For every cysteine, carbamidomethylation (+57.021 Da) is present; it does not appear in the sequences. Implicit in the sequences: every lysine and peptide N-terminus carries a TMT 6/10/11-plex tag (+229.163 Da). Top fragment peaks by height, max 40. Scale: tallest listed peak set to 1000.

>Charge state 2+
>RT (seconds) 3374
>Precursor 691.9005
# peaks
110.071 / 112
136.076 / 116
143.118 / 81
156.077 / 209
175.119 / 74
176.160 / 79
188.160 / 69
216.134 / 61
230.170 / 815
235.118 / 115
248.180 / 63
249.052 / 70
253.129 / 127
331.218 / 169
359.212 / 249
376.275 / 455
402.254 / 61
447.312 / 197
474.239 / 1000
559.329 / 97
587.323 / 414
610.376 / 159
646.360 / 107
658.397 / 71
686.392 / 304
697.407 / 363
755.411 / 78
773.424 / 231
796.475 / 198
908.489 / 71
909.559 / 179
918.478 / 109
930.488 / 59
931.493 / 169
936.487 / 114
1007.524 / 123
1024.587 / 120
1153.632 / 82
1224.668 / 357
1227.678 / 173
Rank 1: EDIVSYAK, probability 0.99
Modifications: only the fixed ones; Elemental formula: C57[13C]8H105N11[15N]2O19; Calculated monoisotopic mass: 1381.7859 Da; Precursor mass error: +0.4 ppm; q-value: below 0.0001; Source protein: Myosin-VIIa (ck, Q9V3Z6); Observed mass: 1381.786 Da; Order not fixed by the main ion series: none
Peak labels:
* 136.076 = imm(Y)
* 230.170 = cleaved tag
* 331.218 = a1
* 359.212 = b1
* 376.275 = y1
* 447.312 = y2
* 474.239 = b2
* 559.329 = a3
* 587.323 = b3
* 610.376 = y3
* 658.397 = a4
* 686.392 = b4
* 697.407 = y4
* 755.411 = b5-H2O
* 773.424 = b5
* 796.475 = y5
* 908.489 = a6
* 909.559 = y6
* 918.478 = b6-H2O
* 936.487 = b6
* 1007.524 = b7
* 1024.587 = y7

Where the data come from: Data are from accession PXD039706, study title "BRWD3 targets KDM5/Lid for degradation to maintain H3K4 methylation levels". The material is from Drosophila melanogaster. Recorded for this sample: material: embryos; time: 18-24 h after egg laying; extract: anti-HA immunoprecipitation; mixed conditions: BRWD3-HA IP and Oregon-R control IP, 3 replicates each. Proteolytic enzyme: trypsin. Instrument: Orbitrap Fusion (fragmentation by HCD).